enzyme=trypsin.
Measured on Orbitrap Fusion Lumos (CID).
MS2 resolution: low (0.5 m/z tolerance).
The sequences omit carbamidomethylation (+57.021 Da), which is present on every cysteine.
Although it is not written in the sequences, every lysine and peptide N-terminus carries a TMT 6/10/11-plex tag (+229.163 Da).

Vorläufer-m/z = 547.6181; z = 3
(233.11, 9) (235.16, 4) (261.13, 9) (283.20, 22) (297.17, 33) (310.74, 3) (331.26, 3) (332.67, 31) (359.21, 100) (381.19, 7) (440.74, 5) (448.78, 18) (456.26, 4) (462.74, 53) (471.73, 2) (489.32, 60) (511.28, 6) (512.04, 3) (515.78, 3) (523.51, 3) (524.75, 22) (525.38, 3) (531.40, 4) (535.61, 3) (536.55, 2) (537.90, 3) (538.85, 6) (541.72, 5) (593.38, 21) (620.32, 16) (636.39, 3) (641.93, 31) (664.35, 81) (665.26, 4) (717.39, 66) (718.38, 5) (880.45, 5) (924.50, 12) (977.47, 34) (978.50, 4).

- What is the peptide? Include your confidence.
  EPHAPYPPGYQR
Probability correct: 0.99

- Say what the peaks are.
  359.21 -> b1+ or y6++, 664.35 -> b4+, 717.39 -> y6+, 489.32 -> y8++, 462.74 -> b6++, 977.47 -> y8+, 297.17 -> b3++, 332.67 -> b4++, 641.93 -> y11++, 524.75 -> y9++, 593.38 -> b3+, 620.32 -> y5+, 924.50 -> b6+, 381.19 -> b5++, 511.28 -> b7++, 718.38 -> y6+ iso1, 440.74 -> y7++, 880.45 -> y7+, 665.26 -> b4+ iso1, 456.26 -> b2+, 978.50 -> y8+ iso1, 310.74 -> y5++, 331.26 -> a1+, 636.39 -> a4+

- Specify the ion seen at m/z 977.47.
  The identity of the m/z 977.47 peak is y8+: the last 8 residues (PYPPGYQR), charge 1+.

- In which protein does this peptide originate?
  Protocadherin Fat 1 (FAT1, Q14517), residues 4514 to 4525.

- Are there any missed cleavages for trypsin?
  There are none.

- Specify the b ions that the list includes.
  b2, b3, b4, b5, b6 and b7.